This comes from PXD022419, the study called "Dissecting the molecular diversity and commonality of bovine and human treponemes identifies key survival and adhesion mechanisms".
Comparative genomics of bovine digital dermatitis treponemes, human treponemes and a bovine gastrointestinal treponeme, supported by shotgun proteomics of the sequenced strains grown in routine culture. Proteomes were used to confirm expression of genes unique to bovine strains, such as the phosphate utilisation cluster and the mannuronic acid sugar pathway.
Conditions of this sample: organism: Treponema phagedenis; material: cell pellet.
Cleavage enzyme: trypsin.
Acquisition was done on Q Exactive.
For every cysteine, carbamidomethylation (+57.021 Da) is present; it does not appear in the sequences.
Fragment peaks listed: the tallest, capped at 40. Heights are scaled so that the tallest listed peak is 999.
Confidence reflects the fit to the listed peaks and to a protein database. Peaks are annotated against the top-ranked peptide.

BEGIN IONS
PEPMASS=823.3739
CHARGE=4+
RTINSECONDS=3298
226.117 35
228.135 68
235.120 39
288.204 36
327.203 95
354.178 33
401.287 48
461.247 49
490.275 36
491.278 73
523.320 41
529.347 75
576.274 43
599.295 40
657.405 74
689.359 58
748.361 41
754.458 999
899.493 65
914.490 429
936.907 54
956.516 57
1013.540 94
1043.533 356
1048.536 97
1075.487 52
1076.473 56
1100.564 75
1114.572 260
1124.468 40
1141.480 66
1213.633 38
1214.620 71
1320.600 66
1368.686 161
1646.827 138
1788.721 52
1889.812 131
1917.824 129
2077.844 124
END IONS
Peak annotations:
PQ internal 226.117
PH internal 235.120
y2 288.204
PQQ internal 354.178
y3 401.287
y4 529.347
y5 657.405
b7 748.361
y6 754.458
y7 914.490
y8 1043.533
y9 1114.572
b20²⁺ 1124.468
b10 1141.480
y10 1213.633
a17 1889.812
b17 1917.824
b18 2077.844
Candidate: EDGLPHVDYDKCTGCGICVAECPQQILR
Confidence: 0.90
Modifications: only the fixed ones; Monoisotopic mass: 3289.4624 Da; Explained intensity: 66%; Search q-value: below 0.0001; From protein: Ion-translocating oxidoreductase complex subunit B (rnfB, A0AAE6IX08); Position in protein: 159-186; Residues the ladder does not order: E1-V7, D8-D10, K11-I17, L27-R28
Apparently also in the isolation window: NMIQTDTAINPGNSGGPLLDTQGR [z=3] - y4 461.247, y5 576.274, y6 689.359, y8 899.493, y9 956.516, y10 1013.540, y11 1100.564, y12 1214.620, y14 1368.686